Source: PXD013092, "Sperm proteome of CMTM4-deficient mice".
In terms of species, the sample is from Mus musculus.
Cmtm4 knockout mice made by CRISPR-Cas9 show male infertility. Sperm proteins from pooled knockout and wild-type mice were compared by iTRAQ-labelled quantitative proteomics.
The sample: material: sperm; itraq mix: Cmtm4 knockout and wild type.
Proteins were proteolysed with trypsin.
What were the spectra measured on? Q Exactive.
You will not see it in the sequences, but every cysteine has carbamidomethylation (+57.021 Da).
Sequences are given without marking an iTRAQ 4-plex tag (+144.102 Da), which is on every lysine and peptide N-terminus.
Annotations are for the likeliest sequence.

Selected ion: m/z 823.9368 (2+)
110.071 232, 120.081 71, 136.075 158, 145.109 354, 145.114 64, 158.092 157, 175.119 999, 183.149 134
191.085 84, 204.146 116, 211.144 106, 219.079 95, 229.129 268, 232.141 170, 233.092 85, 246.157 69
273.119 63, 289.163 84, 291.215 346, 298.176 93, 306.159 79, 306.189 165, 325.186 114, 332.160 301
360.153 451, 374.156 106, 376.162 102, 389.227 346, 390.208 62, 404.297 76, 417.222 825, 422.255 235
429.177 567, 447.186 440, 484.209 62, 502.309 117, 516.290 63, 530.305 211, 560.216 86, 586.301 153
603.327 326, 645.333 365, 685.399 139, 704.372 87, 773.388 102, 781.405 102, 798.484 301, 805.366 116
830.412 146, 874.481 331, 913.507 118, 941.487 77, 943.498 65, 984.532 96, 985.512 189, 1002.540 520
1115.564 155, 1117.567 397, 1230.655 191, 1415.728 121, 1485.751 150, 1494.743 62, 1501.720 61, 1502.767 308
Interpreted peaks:
y1	175.119
y2	306.159
y5	603.327
y6	704.372
y8	874.481
y9	1002.540
y10	1117.567
y11	1230.655
y13	1415.728
b1	232.141
b2	289.163
b3	417.222
b4	530.305
b5	645.333
b6	773.388
b7	830.412
b8	943.498
y1-NH3	158.092
y3-NH3	376.162
y5-NH3	586.301
y9-H2O	984.532
y9-NH3	985.512
a1	204.146
a3	389.227
a4	502.309
int. PL-CO	183.149
int. SM-CO	191.085
int. PL	211.144
int. SM	219.079
int. PLS	298.176
cleaved tag	145.109
Suggested sequence: SGQIDQGLTPLSMR
Probability: 99%
Calculated mass: 1645.8579 Da; Precursor error: +0.7 ppm; Share of listed intensity explained: 56%; Bonds covered: 11 of 13; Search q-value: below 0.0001; From protein: Spermatogenesis-associated protein 31 (Spata31, E9QAF0); Position in protein: 446-459; Order not shown by the fragments: P10-S12